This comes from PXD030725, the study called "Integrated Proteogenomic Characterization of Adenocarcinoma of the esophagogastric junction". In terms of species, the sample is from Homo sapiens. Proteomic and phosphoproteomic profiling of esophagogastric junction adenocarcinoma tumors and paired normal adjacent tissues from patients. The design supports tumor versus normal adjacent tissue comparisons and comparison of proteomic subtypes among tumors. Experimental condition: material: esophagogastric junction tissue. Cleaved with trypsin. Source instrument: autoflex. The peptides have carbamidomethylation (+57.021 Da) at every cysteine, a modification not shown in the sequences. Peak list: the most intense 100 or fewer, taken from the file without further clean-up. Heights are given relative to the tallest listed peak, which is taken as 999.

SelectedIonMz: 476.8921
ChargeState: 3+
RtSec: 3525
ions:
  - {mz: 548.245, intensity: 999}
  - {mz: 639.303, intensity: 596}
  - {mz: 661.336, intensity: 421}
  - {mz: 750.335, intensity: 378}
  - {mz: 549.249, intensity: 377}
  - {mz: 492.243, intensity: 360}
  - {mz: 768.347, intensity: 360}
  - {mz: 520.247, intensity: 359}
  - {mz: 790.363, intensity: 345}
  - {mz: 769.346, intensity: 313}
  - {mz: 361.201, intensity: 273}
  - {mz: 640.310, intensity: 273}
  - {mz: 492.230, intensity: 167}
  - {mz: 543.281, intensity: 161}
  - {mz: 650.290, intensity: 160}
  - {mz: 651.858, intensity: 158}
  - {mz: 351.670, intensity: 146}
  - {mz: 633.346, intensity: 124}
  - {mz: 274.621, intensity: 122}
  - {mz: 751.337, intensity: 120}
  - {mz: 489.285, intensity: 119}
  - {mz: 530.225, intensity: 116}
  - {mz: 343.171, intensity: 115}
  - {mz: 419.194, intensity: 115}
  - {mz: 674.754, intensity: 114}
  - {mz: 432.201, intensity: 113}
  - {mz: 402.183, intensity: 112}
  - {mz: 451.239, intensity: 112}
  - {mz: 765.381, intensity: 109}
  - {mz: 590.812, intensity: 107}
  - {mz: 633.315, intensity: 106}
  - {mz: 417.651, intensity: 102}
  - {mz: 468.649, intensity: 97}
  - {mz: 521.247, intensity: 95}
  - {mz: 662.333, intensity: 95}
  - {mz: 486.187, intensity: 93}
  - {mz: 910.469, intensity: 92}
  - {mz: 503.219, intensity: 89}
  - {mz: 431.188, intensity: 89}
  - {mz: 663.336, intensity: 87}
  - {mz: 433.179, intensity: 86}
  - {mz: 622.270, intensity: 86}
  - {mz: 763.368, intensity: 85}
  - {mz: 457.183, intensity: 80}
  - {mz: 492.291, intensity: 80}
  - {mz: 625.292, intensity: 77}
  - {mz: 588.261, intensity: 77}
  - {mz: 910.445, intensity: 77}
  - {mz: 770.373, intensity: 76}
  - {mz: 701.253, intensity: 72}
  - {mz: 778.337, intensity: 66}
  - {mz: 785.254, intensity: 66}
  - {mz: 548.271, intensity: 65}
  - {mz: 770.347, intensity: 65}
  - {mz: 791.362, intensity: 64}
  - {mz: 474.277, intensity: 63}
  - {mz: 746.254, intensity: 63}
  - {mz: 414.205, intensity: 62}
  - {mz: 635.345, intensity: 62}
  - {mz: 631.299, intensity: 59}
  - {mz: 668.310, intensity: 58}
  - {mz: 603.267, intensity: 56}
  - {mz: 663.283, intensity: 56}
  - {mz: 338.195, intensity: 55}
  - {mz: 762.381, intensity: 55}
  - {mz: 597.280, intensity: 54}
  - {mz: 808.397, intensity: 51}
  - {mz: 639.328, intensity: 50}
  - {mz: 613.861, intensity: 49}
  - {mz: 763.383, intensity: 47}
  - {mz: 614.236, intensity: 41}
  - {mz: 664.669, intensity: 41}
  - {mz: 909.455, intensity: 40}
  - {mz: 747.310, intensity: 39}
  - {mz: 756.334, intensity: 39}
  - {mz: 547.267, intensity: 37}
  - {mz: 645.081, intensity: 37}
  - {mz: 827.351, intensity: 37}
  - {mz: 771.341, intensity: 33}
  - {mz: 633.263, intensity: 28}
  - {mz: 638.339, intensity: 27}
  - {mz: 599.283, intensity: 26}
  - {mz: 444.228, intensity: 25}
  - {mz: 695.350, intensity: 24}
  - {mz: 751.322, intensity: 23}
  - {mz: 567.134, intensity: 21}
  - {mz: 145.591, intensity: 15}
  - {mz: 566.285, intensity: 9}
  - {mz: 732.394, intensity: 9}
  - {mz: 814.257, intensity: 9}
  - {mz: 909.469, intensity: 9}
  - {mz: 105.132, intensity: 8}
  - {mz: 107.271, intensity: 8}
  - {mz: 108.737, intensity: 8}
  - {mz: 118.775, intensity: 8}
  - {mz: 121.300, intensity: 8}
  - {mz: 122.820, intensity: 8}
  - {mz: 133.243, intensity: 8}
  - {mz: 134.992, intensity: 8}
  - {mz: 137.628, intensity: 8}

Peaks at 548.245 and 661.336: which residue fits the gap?
With a residue mass of 113.084, leucine or isoleucine (L/I) matches the gap of 113.091.

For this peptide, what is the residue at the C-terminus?
It is arginine (R).

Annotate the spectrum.
b4	548.245
y4	639.303
b5	661.336
y5-H2O	750.335
b4 13C	549.249
y3	492.243
y5	768.347
a4	520.247
b6	790.363
y5 13C	769.346
y2	361.201
y4 13C	640.310
y5-H2O 13C	751.337
b4-H2O	530.225
b3-NH3	402.183
a4 13C	521.247
y4-NH3	622.270
y5 13C2	770.347
b6 13C	791.362
a6	762.381
a6 13C	763.383
y5-NH3	751.322

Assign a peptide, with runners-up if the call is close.
1) FRDEIEFMWR (high, 99%)

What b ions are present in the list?
b4, b5 and b6.

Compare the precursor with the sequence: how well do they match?
The mass error is -7.8 ppm, as the calculated m/z is 476.8958.

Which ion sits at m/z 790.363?
You are looking at b6 at m/z 790.363, which corresponds to the first 6 residues (FRDEIE), charge 1+.